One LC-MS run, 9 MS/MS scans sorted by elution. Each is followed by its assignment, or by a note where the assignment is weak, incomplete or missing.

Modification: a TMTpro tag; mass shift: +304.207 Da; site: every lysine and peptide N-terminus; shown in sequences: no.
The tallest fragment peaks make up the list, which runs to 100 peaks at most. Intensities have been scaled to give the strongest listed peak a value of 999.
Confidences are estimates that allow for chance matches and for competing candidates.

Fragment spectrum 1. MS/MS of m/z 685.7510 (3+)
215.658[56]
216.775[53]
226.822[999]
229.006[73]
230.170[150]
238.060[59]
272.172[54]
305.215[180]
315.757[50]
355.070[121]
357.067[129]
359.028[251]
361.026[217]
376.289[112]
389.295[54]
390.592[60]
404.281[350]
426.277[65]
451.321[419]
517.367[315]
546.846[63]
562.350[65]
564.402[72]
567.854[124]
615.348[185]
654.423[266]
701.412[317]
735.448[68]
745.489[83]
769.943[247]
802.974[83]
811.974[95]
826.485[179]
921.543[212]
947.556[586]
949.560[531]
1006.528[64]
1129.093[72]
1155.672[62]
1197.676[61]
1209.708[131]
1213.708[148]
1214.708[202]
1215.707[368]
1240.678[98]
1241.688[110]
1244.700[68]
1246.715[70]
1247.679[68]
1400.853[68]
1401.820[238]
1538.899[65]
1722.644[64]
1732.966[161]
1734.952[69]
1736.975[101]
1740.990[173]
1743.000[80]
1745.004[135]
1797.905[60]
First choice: VLHPVAGRPMIEK
Certainty: 0.90
Formula: C81[13C]14H161N21[15N]4O22S; Precursor mass error: -0.4 ppm; Explained intensity: 33%; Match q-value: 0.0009; Protein: Bifunctional protein GlmU (glmU, Q6MHV9); Residues: 21-33
Peaks accounted for: 305.215 (intact tag), 376.289 (a1+), 404.281 (b1+), 451.321 (y1+), 517.367 (b2+), 562.350 (y2-H2O+), 567.854 (b8++), 654.423 (b3+), 701.412 (y10++), 769.943 (y11++), 802.974 (b12++), 826.485 (y12++), 921.543 (y5+), 1401.820 (y10+), 1538.899 (y11+)

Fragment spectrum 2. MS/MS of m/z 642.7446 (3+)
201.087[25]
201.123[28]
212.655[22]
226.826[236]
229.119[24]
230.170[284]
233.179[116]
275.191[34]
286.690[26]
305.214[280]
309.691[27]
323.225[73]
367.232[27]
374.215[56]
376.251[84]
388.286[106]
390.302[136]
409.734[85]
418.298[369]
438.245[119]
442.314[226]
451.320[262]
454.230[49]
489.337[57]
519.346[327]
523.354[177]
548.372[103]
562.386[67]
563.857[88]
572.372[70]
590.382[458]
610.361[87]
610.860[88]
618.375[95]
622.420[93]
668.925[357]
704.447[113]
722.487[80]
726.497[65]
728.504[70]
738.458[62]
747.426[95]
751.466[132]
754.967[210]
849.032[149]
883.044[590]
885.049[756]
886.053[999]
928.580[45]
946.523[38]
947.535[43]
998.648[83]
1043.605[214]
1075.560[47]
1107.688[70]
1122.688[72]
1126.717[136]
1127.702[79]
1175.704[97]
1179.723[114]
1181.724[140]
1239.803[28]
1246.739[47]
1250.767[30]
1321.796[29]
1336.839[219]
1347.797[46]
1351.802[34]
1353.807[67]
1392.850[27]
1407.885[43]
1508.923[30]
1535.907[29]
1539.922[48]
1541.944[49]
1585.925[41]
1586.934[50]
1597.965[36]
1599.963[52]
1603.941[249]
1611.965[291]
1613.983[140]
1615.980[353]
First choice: LTAPIQDKK
Certainty: 0.99
Formula: C69[13C]21H155N15[15N]6O23; Precursor mass error: -0.6 ppm; Explained intensity: 35%; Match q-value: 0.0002; Protein: Adventurous gliding motility protein U (agmU, Q6MMZ1); Residues: 914-922
Peaks accounted for: 305.214 (intact tag), 390.302 (a1+), 418.298 (b1+), 442.314 (y2++), 451.320 (y1+), 454.230 (internal PIQD), 519.346 (b2+), 562.386 (a3+), 563.857 (y4++), 572.372 (b3-H2O+), 590.382 (b3+), 668.925 (y6++), 704.447 (y7++), 738.458 (b8++), 754.967 (y8++), 928.580 (b6+), 998.648 (y3+), 1043.605 (b7+), 1126.717 (y4+), 1239.803 (y5+), 1336.839 (y6+), 1407.885 (y7+), 1508.923 (y8+)

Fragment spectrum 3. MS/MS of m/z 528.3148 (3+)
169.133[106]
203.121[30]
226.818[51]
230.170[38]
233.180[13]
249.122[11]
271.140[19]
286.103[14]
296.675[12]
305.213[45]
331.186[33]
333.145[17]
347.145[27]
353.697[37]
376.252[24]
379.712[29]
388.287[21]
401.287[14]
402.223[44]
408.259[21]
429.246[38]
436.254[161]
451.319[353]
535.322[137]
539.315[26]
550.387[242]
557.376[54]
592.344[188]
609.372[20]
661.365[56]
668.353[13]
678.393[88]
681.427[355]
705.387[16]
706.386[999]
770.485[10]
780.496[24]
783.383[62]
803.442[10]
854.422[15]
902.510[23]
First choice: MVGNPVMVK
Certainty: 0.99
Formula: C58[13C]14H125N13[15N]4O17S2; Precursor mass error: -0.4 ppm; Explained intensity: 76%; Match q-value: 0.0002; Protein: FecR protein domain-containing protein (Bd2642, Q6MJX4); Residues: 169-177
Peaks accounted for: 271.140 (internal VGN), 305.213 (intact tag), 408.259 (a1+), 436.254 (b1+), 451.319 (y1+), 535.322 (b2+), 550.387 (y2+), 592.344 (b3+), 678.393 (a4+), 681.427 (y3+), 706.386 (b4+), 780.496 (y4+), 803.442 (b5+), 902.510 (b6+)

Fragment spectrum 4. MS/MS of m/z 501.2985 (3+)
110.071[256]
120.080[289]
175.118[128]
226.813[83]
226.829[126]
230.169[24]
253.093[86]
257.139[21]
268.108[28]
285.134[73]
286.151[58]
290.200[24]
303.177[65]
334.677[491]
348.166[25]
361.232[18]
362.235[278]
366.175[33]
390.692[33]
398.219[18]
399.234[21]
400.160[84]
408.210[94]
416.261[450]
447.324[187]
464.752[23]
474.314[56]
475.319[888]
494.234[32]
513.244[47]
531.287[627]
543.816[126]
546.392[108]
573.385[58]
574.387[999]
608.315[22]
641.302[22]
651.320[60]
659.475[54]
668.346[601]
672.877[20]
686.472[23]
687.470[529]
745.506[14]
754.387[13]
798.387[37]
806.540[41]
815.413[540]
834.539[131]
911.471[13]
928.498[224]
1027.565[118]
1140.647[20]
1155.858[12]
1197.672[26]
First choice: GIVLFHDIQR
Certainty: 0.99
Formula: C63[13C]7H113N17[15N]2O17; Precursor mass error: -0.0 ppm; Explained intensity: 93%; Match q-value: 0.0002; Protein: Putative polysaccharide deacetylase (Bd3279, Q6MI90); Residues: 330-339
Peaks accounted for: 110.071 (immonium H), 120.080 (immonium F), 175.118 (y1+), 253.093 (internal HD), 257.139 (y4-H2O++), 285.134 (internal FH), 286.151 (y2-NH3+), 303.177 (y2+), 334.677 (y5++), 362.235 (b1+), 366.175 (internal HDI), 398.219 (internal LFH), 399.234 (y3-NH3+), 400.160 (internal FHD), 408.210 (y6++), 416.261 (y3+), 447.324 (a2+), 464.752 (y7++), 475.319 (b2+), 494.234 (internal HDIQ), 513.244 (internal LFHD), 531.287 (y4+), 543.816 (b7++), 546.392 (a3+), 574.387 (b3+), 651.320 (y5-NH3+), 659.475 (a4+), 668.346 (y5+), 687.470 (b4+), 798.387 (y6-NH3+), 806.540 (a5+), 815.413 (y6+), 834.539 (b5+), 911.471 (y7-NH3+), 928.498 (y7+), 1027.565 (y8+), 1140.647 (y9+)

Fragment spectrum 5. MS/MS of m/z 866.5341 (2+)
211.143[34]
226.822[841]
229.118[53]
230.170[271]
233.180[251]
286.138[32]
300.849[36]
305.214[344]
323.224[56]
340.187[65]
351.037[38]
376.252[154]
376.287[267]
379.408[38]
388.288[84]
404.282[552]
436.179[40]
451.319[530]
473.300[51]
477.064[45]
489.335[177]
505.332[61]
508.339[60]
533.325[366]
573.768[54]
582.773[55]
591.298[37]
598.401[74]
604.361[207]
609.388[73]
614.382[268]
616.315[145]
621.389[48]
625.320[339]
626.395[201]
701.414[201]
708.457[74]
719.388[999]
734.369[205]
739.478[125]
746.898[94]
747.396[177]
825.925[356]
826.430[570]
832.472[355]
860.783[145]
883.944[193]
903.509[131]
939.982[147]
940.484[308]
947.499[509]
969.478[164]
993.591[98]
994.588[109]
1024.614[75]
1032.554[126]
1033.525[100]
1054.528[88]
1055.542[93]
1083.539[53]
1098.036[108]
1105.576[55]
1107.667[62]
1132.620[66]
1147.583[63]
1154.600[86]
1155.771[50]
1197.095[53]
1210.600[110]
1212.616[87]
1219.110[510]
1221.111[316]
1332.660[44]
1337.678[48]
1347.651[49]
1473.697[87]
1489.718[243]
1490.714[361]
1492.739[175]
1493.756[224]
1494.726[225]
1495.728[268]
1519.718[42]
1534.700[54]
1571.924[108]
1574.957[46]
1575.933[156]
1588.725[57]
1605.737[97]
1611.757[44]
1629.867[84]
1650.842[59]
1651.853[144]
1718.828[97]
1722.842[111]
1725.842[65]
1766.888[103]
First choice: ALHLIGDVTGK
Certainty: 0.90
Formula: C66[13C]14H136N16[15N]4O21; Precursor mass error: -0.2 ppm; Explained intensity: 13%; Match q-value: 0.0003; Protein: Ribose-phosphate pyrophosphokinase (prs, Q6MJR5); Residues: 205-215
Peaks accounted for: 305.214 (intact tag), 376.252 (b1+), 451.319 (y1+), 489.335 (b2+), 508.339 (y2+), 598.401 (a3+), 609.388 (y3+), 626.395 (b3+), 708.457 (y4+), 739.478 (b4+), 993.591 (y7+), 994.588 (y7+ M+1), 1024.614 (b7+)

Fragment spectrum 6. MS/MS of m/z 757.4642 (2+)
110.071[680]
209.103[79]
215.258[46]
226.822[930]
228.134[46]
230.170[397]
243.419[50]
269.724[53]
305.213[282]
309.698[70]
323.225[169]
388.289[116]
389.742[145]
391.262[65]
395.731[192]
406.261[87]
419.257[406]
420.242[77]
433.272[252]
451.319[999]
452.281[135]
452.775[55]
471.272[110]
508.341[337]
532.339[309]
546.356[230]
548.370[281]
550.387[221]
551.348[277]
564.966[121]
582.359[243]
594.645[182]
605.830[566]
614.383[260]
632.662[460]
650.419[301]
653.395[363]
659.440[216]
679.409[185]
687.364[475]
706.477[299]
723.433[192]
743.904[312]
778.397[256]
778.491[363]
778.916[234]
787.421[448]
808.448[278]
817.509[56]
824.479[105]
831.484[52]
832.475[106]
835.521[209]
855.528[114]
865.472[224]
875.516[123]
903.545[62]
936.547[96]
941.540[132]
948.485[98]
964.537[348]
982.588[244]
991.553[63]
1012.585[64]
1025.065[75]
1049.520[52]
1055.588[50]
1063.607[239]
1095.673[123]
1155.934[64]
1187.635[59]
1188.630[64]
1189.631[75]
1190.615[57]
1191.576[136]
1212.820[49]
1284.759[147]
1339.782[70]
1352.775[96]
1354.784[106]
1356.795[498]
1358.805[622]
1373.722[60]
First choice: NIFEGVVK
Certainty: 0.99
Formula: C58[13C]14H118N12[15N]4O18; Precursor mass error: -1.5 ppm; Explained intensity: 26%; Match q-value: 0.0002; Protein: Putative kinase (Bd3162, Q6MIJ4); Residues: 113-120
Peaks accounted for: 305.213 (intact tag), 391.262 (a1+), 419.257 (b1+), 451.319 (y1+), 532.339 (b2+), 550.387 (y2+), 679.409 (b3+), 706.477 (y4+), 808.448 (b4+), 817.509 (y5-H2O+), 835.521 (y5+), 865.472 (b5+), 936.547 (a6+), 964.537 (b6+), 982.588 (y6+), 1063.607 (b7+), 1095.673 (y7+)
Likely interfering peptide: QLLTDNM[Oxidation]DILHAMK, charge 3, m/z 756.42; its peaks: 546.356 (b2+), 582.359 (y2+), 653.395 (y3+), 659.440 (b3+), 875.516 (b5+), 903.545 (y5+)

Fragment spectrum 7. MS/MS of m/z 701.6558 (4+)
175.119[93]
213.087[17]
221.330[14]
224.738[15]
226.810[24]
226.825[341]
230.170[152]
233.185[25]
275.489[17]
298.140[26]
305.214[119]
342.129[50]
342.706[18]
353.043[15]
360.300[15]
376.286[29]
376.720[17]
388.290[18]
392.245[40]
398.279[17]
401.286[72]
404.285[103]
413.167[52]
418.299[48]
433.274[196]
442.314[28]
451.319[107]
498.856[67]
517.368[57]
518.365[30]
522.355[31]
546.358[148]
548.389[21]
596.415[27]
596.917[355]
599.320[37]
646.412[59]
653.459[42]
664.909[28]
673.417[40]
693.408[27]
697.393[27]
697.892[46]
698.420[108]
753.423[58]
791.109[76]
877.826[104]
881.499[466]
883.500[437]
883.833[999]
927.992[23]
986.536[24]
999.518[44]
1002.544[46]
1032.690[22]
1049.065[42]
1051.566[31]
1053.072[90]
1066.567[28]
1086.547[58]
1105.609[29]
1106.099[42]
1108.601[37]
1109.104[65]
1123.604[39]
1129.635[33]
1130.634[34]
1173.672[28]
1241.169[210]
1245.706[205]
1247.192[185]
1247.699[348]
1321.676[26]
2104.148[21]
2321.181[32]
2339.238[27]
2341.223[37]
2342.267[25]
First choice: M[Oxidation]FITGESPDEALPVLKK
Certainty: 0.90
Formula: C109[13C]21H214N22[15N]6O36S; Precursor mass error: -2.9 ppm; Explained intensity: 14%; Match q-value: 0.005; Protein: L-glutamate gamma-semialdehyde dehydrogenase (putA, Q6MNK1); Residues: 114-130
Peaks accounted for: 305.214 (intact tag), 398.279 (y5+++), 442.314 (y2++), 451.319 (y1+), 498.856 (y3++), 548.389 (y4++), 596.917 (y5++), 599.320 (b2+), 653.459 (y6++), 697.393 (p-NH3++++), 999.518 (b6+), 1086.547 (b7+)

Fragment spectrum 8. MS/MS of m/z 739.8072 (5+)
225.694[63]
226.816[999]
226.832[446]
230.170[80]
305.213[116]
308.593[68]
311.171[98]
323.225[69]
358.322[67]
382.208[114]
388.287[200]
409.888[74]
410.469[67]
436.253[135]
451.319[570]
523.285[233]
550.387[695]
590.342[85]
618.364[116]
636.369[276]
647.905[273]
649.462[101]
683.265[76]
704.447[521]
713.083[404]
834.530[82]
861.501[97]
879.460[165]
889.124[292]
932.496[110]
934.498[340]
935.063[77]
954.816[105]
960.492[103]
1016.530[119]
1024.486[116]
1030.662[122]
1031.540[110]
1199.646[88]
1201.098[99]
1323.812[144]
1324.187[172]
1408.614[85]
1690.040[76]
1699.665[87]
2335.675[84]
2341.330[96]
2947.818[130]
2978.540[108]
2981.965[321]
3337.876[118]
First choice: MSLQDVETM[Oxidation]MPHDLVNAKPVNAVVK
Certainty: 0.50
Runners-up: MSLQDVETMM[Oxidation]PHDLVNAKPVNAVVK 0.40
Protein: DNA-directed RNA polymerase subunit beta (rpoB, Q6MJ09); Residues: 502-526
Peaks accounted for for the first candidate: 305.213 (intact tag), 311.171 (internal PVN), 382.208 (internal PVNA), 436.253 (b1+), 451.319 (y1+), 523.285 (b2+), 550.387 (y2+), 618.364 (b3-H2O+), 636.369 (b3+), 649.462 (y3+), 834.530 (y5+), 879.460 (b5+), 889.124 (b18+++), 1024.486 (b15++), 1030.662 (y7+), 1324.187 (b18-H2O++)

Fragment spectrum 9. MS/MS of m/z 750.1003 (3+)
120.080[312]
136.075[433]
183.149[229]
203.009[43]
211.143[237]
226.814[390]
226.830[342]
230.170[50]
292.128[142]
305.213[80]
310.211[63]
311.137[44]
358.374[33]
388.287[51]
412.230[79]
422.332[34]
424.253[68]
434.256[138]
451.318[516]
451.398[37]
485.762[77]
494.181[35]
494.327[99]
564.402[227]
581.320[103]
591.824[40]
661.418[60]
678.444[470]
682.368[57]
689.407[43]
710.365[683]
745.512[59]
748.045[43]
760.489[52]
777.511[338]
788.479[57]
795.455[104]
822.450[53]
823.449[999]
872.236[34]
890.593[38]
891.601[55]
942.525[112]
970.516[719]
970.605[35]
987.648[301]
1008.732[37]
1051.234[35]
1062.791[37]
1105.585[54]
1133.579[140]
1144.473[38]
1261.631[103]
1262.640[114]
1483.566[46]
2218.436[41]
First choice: EFELFYQPIVNLK
Certainty: 0.99
Formula: C96[13C]14H168N18[15N]4O27; Precursor mass error: -0.4 ppm; Explained intensity: 79%; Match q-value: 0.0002; Protein: Signal transduction protein (Bd1971, Q6MLN6); Residues: 158-170
Peaks accounted for: 120.080 (immonium F), 136.075 (immonium Y), 183.149 (internal PI-CO), 211.143 (internal PI), 292.128 (internal YQ), 305.213 (intact tag), 310.211 (internal PIV), 311.137 (internal FY), 424.253 (internal PIVN), 434.256 (b1+), 451.318 (y1+), 494.327 (y6++), 564.402 (y2+), 581.320 (b2+), 661.418 (y3-NH3+), 678.444 (y3+), 682.368 (a3+), 710.365 (b3+), 760.489 (y4-NH3+), 777.511 (y4+), 795.455 (a4+), 823.449 (b4+), 890.593 (y5+), 942.525 (a5+), 970.516 (b5+), 987.648 (y6+), 1105.585 (a6+), 1133.579 (b6+), 1261.631 (b7+), 1262.640 (b7+ M+1)

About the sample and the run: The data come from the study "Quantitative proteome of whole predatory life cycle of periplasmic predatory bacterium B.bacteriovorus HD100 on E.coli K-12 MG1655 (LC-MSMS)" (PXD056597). In terms of species, the sample is from Bdellovibrio bacteriovorus HD100. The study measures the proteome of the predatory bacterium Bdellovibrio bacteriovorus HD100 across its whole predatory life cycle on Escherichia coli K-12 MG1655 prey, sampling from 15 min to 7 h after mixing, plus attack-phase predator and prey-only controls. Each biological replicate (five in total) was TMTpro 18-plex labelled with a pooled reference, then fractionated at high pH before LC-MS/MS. Experimental condition: strain: HD100 and K-12 MG1655; material: cell pellet; genotype: wild type; medium: Ca/HEPES buffer. Digestion of the proteins employed trypsin. These spectra were measured on Orbitrap Fusion Lumos.